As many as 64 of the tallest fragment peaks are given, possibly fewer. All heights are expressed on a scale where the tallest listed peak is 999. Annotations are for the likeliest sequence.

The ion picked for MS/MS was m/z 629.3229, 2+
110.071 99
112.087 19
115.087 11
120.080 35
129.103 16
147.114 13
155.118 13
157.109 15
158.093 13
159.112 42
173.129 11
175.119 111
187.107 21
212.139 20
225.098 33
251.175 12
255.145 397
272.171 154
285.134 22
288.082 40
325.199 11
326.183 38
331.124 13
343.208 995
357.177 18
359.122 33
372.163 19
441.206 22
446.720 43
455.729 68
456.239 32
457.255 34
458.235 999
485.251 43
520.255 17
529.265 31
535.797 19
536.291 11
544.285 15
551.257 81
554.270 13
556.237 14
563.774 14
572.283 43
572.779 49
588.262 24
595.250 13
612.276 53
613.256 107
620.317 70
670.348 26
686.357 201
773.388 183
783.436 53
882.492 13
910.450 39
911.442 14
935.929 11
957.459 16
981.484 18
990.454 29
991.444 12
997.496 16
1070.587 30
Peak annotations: 175.119 is y1 +R, 686.357 is y6, 773.388 is y7 +S, 910.450 is y8 +H, 455.729 is y8^2, 529.265 is y9^2 +F, 572.779 is y10^2 +S, 485.251 is b4, 572.283 is b5 +S, 157.109 is y1-H2O, 158.093 is y1-NH3, 446.720 is y8-H2O^2, 520.255 is y9-H2O^2, 563.774 is y10-H2O^2, 554.270 is b5-H2O, 173.129 is a2, 457.255 is a4, 544.285 is a5, 620.317 is precursor-H2O^2, 110.071 is immonium H, 112.087 is immonium R-NH3, 120.080 is immonium F
First choice: LSFHSPSAQQR
Certainty: 0.99
Formula: C54H84N18O17; Calculated monoisotopic mass: 1256.6262 Da; Mass error: +4.0 ppm; Explained intensity: 25%; Cleavages seen: 6 of 10; Source protein: Kinesin family member 13B (Kif13b, A0ABK0LK29); Protein positions: 731-741; Observed mass: 1256.631 Da

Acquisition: Species of origin: Rattus norvegicus. Conditions of this sample: strain: BXH6 recombinant inbred; material: liver; genotype: Tuft1 nonsense mutant. Protease used: trypsin. Run on Orbitrap Exploris 480, fragmented with HCD.